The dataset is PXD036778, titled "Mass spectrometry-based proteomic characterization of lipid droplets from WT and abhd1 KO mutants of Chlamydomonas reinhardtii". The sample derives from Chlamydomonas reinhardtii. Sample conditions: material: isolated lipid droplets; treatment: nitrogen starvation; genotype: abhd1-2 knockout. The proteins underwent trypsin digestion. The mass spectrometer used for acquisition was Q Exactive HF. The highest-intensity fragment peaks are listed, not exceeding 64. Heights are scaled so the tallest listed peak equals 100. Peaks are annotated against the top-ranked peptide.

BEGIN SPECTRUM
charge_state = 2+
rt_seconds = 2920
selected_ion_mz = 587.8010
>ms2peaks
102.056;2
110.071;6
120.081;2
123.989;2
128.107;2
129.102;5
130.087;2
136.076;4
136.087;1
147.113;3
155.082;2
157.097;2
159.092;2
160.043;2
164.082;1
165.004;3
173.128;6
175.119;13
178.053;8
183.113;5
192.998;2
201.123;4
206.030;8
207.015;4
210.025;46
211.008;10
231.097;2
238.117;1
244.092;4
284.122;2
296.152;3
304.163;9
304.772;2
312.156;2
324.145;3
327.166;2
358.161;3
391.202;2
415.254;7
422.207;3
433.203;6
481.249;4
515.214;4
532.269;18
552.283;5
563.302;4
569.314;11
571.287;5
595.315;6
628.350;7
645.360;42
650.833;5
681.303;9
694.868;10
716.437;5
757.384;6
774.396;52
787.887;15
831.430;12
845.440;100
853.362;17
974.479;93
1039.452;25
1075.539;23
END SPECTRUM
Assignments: imm(E) (102.056), a2 (173.128), y1 (175.119), b2-H2O (183.113), b2 (201.123), int. TE (231.097), y2 (304.163), b3-H2O (312.156), int. VEE (358.161), y3 (433.203), y4 (532.269), y5 (645.360), y6-NH3 (757.384), y6 (774.396), y7 (845.440), y8 (974.479), y9 (1075.539)
Potential peptides:
* VTEAELVEER, 99%
Modifications: none | Matched intensity: 57% | Cleavages seen: 9 of 9 | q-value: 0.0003 | Order not shown by the fragments: none